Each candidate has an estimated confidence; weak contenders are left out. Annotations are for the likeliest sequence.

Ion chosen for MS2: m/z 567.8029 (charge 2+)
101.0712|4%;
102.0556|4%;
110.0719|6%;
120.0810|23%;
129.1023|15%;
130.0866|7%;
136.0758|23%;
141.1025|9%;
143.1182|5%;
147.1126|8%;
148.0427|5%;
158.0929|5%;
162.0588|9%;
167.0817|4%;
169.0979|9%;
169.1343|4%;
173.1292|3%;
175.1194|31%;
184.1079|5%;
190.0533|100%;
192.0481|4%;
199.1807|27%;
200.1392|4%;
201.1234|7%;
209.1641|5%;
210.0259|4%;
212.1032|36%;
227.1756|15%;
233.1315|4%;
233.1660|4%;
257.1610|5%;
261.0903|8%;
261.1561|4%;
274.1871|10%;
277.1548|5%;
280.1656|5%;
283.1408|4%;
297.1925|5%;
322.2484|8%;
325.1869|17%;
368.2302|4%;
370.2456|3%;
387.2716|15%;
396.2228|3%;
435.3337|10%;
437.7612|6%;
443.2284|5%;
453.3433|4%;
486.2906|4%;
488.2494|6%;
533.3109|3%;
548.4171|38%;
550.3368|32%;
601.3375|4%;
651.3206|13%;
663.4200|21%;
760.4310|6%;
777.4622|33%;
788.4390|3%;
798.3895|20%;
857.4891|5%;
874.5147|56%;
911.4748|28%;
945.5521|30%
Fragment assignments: b1 190.0533 | y7 874.5147 | int PN 212.1032 | y6 777.4622 | y4 550.3368 | y1 175.1194 | y8 945.5521 | imm. Y 136.0758 | y5 663.4200 | int PNI 325.1869 | y3 387.2716 | y2 274.1871 | int AP 169.0979 | int AP-CO 141.1025 | a1 162.0588 | b2 261.0903 | y7(2+) 437.7612 | int PNIY 488.2494 | y6-NH3 760.4310 | y2-NH3 257.1610 | int IY 277.1548 | y1-NH3 158.0929 | int PN-CO 184.1079 | y7-NH3 857.4891 | int APN 283.1408 | int PNIYL 601.3375 | y4-NH3 533.3109 | y3-NH3 370.2456 | int APNI 396.2228
Proposed peptide: (+42.01)-M(+15.99)APNIYLVR (very high)
Modifications: acetylation on the N-terminus and oxidation on M1; Molecular formula: C51H83N13O14S; Calculated mass: 1133.5903 Da; Mass error: +0.8 ppm; Bonds covered: 8 of 8; Species: Homo sapiens; Neutral mass: 1133.591 Da

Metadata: This sample is of Homo sapiens origin. The sample: material: ejaculated spermatozoa. Enzyme used for proteolysis: trypsin. The spectra were recorded with HCD fragmentation.